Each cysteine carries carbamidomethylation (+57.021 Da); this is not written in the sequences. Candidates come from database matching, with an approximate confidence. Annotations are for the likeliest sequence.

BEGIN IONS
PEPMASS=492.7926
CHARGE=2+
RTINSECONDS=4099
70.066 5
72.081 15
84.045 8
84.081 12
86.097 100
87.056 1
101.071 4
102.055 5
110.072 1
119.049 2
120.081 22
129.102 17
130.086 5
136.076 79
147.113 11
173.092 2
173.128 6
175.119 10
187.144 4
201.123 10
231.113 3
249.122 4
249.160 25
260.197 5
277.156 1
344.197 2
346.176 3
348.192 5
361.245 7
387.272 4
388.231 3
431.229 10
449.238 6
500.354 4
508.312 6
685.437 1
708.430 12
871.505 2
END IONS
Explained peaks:
| m/z | ion |
|---|---|
| 147.113 | y1 +K |
| 260.197 | y2 +I |
| 361.245 | y3 +T |
| 508.312 | y4 +F |
| 708.430 | y6 +SL |
| 277.156 | b2 +LY |
| 129.102 | y1-H2O |
| 130.086 | y1-NH3 |
| 346.176 | b3-H2O |
| 249.160 | a2 |
| 173.128 | int. SL-CO |
| 201.123 | int. SL |
| 231.113 | int. FT-H2O |
| 249.122 | int. FT |
| 348.192 | int. SLF |
| 449.238 | int. SLFT |
| 84.081 | imm K-NH3 |
| 86.097 | imm L/I |
| 120.081 | imm F |
| 136.076 | imm Y |
Top candidate: LYSLFTIK (0.99)
PTMs: none
Chemical formula: C49H77N9O12
Calculated monoisotopic mass: 983.5692 Da
Share of listed intensity explained: 80%
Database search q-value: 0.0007
Observed mass: 983.571 Da
Residues the ladder does not order: L1-Y2, S3-L4

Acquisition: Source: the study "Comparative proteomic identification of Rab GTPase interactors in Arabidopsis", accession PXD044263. Sampled organism(s): Arabidopsis thaliana. Sample conditions: strain: Col-0; material: roots; treatment: naphthyl acetic acid; dose: 5 µM; time: 3 days after treatment (17 days growth); medium: 0.3x Murashige and Skoog, 1% sucrose, liquid; extract: anti-GFP co-immunoprecipitation of crosslinked microsomes. enzyme=trypsin. Acquired on Q Exactive.